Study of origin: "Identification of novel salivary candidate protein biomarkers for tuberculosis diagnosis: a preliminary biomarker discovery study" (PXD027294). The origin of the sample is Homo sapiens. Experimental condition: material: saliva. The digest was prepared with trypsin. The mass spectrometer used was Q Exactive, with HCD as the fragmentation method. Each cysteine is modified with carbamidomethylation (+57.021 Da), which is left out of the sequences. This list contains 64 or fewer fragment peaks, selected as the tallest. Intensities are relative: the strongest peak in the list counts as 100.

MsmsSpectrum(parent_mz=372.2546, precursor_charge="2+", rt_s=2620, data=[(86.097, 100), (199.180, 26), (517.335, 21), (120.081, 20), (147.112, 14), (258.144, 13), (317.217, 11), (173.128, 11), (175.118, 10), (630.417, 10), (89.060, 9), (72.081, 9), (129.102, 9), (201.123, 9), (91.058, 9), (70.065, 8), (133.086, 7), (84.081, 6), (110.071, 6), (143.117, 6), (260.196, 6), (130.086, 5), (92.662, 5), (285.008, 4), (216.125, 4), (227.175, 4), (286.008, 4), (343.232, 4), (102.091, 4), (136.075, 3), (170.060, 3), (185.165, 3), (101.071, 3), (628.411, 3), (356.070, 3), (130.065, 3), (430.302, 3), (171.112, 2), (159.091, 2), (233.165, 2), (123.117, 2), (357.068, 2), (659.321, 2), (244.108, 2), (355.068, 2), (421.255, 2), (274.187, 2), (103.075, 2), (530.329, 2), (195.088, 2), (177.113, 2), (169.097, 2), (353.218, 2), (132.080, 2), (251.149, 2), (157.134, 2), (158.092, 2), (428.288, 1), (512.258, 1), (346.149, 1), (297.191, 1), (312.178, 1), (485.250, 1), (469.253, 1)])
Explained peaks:
mz,ion
84.081,Imm-K-NH3
86.097,Imm-L/I
129.102,y1-H2O
130.086,y1-NH3
143.117,int. LG-CO
147.112,y1
171.112,int. LG
173.128,int. LS-CO
199.180,a2
201.123,int. LS
227.175,b2
258.144,int. SLG
260.196,y2
317.217,y3
430.302,y4
517.335,y5
630.417,y6
Match: LLSLGLK
Match probability: 0.50
Could also be: ILSIGLK (confidence 0.50)
Mass alone cannot separate the I and L versions.
Measured neutral mass: 742.495 Da